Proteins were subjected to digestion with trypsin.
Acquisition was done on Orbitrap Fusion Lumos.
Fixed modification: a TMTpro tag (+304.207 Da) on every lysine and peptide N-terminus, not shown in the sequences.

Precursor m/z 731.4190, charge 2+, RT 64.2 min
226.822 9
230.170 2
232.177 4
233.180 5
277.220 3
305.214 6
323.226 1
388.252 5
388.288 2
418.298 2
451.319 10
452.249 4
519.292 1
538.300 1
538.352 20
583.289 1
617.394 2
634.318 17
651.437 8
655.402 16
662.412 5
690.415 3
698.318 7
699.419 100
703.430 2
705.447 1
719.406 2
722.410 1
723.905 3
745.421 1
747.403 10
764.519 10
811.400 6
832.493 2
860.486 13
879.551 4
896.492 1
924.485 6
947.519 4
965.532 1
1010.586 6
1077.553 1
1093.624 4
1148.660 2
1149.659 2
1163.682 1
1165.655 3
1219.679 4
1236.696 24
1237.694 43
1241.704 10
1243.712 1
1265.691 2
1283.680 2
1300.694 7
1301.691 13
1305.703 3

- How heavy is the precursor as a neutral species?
  First m/z − 1.00728, then × 2: 1460.823 Da.

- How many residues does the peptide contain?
  Residues: 7.

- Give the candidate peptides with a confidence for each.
    M[+15.9949]MDLISK [very strong, 99%]

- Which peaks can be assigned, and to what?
  451.319 y(1); 538.352 y(2); 651.437 y(3); 764.519 y(4); 879.551 y(5); 1010.586 y(6); 452.249 b(1); 583.289 b(2); 698.318 b(3); 811.400 b(4); 924.485 b(5); 519.292 b(2)-CH4SO; 634.318 b(3)-CH4SO; 747.403 b(4)-CH4SO; 860.486 b(5)-CH4SO; 947.519 b(6)-CH4SO; 896.492 a(5); 699.419 parent-CH4SO 2+; 722.410 parent-H2O 2+; 305.214 tag ion